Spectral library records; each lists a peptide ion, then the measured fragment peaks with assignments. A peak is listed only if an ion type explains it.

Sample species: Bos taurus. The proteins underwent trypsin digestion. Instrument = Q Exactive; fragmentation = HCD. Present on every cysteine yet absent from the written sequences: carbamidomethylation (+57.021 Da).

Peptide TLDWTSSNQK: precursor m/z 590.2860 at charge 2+
<peaks>
147.113=272 = y1
159.092=77 = Imm-W
187.144=999 = a2
197.128=73 = b2-H2O
215.139=326 = b2
330.167=209 = b3
389.215=67 = y3
563.279=174 = y5
664.324=372 = y6
850.412=244 = y7
965.429=634 = y8
</peaks>
Match confidence: 99%

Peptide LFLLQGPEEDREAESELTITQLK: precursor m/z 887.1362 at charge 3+
<peaks>
147.112=86 = y1
199.180=76 = internal LL-CO
215.139=51 = internal LT
227.175=68 = internal LL
233.165=390 = a2
242.150=59 = internal LQ
260.198=88 = y2
261.160=714 = b2
355.234=48 = internal LLQ
374.244=543 = b3
459.335=47 = a4
487.328=77 = b4
489.302=89 = y4
502.304=50 = internal FLLQ
602.385=45 = y5
615.389=44 = b5
703.431=78 = y6
759.408=46 = y13++
816.521=46 = y7
881.457=89 = y15++
994.497=300 = y17++
1014.488=85 = y18-NH3++
1023.006=999 = y18++
1032.589=50 = y9
1078.040=67 = y19-H2O++
1078.524=344 = y19-NH3++
1087.036=309 = y19++
1124.570=44 = b10-H2O
1143.586=342 = y20++
1200.132=287 = y21++
</peaks>
Match confidence: 99%

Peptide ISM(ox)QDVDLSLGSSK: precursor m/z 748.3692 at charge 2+
<peaks>
147.113=158 = y1
173.129=92 = a2
201.123=178 = b2
234.145=134 = y2
235.075=247 = internal SM(ox)
276.102=287 = internal M(ox)Q
321.177=142 = y3
330.148=243 = b3-H2O
348.158=109 = b3
363.133=140 = internal SM(ox)Q
378.198=489 = y4
391.127=134 = internal M(ox)QD
476.217=110 = b4
478.160=155 = internal SM(ox)QD
491.284=287 = y5
573.239=74 = b5-H2O
578.315=536 = y6
591.239=165 = b5
616.311=132 = y12-CH4SO++
639.804=97 = y12-NH3++
648.310=399 = y12++
683.315=157 = y13-NH3++
691.400=400 = y7
691.826=208 = y13++
739.356=106 = prec-H2O++
805.341=99 = b7
806.427=999 = y8
905.496=707 = y9
1002.512=112 = y10-H2O
1020.519=974 = y10
1130.575=129 = y11-H2O
1131.555=495 = y11-NH3
1148.580=791 = y11
1295.603=118 = y12
1382.654=112 = y13
</peaks>
Match confidence: 99%